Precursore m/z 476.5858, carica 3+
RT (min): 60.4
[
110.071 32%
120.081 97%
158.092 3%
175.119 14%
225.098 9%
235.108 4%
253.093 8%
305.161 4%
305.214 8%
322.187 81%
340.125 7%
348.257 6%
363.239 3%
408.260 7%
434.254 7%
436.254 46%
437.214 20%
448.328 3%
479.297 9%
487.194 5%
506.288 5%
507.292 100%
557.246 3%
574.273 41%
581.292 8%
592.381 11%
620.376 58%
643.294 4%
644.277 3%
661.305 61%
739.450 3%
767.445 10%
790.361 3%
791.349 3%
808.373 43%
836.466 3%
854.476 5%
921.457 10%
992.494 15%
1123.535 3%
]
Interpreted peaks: 175.12 = y1 +R | 322.19 = y2 +F | 437.21 = y3 +D | 574.27 = y4 +H | 661.31 = y5 +S | 808.37 = y6 +F | 921.46 = y7 +L | 992.49 = y8 +A | 436.25 = b1 +[TMTpro]-M | 507.29 = b2 +A | 620.38 = b3 +L | 767.45 = b4 +F | 854.48 = b5 +S | 158.09 = y1-NH3 | 305.16 = y2-NH3 | 557.25 = y4-NH3 | 643.29 = y5-H2O | 644.28 = y5-NH3 | 790.36 = y6-H2O | 791.35 = y6-NH3 | 836.47 = b5-H2O | 408.26 = a1 | 479.30 = a2 | 592.38 = a3 | 739.45 = a4 | 225.10 = internal-SH | 235.11 = internal-FS | 253.09 = internal-HD | 340.13 = internal-SHD | 487.19 = internal-FSHD | 110.07 = imm. H | 120.08 = imm. F | 305.21 = whole tag
Ranking:
- [TMTpro]-MALFSHDFR (high)
PTMs: a TMTpro tag on the N-terminus | Formula: C59[13C]7H99N15[15N]2O16S | Precursor error: +0.3 ppm | Intensity explained: 95% | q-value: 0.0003 | Source protein: Integrin beta (Itgb8, A0ABK0L719) | Protein positions: 177-185 | Species: Rattus norvegicus

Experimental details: This one is from Rattus norvegicus. Experimental condition: material: hippocampus; time: aged (70 weeks old at start); tmt mix: ethanol gavage and water gavage rats; fraction: 15. Digest: trypsin. For these measurements the instrument was Q Exactive HF.